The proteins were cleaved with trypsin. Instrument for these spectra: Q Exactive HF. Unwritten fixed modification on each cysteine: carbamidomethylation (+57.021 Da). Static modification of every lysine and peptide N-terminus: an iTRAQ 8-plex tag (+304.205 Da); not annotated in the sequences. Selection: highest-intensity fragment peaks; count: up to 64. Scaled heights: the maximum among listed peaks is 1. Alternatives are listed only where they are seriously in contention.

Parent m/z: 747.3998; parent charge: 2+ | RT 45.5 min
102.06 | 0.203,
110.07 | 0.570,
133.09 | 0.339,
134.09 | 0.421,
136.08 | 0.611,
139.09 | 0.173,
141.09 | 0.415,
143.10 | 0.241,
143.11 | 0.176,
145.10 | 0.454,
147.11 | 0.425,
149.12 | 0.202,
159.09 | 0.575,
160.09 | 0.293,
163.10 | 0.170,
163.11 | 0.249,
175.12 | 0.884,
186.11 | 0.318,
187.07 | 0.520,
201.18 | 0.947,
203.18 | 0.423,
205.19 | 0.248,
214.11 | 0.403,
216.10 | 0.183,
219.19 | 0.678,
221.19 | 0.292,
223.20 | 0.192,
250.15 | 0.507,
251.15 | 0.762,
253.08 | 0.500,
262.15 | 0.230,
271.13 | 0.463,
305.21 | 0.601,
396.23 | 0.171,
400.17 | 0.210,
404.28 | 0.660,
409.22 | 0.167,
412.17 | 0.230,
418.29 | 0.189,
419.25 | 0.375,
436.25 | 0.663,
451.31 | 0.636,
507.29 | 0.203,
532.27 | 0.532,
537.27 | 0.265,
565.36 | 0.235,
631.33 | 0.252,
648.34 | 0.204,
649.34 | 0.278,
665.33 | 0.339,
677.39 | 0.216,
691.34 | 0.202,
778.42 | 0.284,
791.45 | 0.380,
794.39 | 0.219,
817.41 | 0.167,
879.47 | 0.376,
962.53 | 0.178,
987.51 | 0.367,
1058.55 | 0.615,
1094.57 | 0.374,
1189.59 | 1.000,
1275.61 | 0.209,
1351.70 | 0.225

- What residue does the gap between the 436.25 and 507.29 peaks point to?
  Gap: 71.04 | Match: alanine (A) | Residue mass: 71.04

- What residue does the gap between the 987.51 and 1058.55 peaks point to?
  The separation is 71.04, consistent with alanine (A) at residue mass 71.04.

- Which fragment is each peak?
  175.12 = y1; 436.25 = b1; 1058.55 = y10; 532.27 = y4; 987.51 = y9; 677.39 = b4; 507.29 = b2; 102.06 = immonium E; 962.53 = b7

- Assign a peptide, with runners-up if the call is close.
  MAGLLGDEVER
Probability correct: 99%

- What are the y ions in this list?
  y1, y4, y9 and y10.

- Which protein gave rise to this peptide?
  Nicastrin (C7M84_005693, A0A423TH14), residues 574 to 584.

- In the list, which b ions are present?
  b1, b2, b4 and b7.

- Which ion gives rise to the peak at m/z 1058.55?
  Assignment for m/z 1058.55: y10, i.e. the last 10 residues (AGLLGDEVER), charge 1+.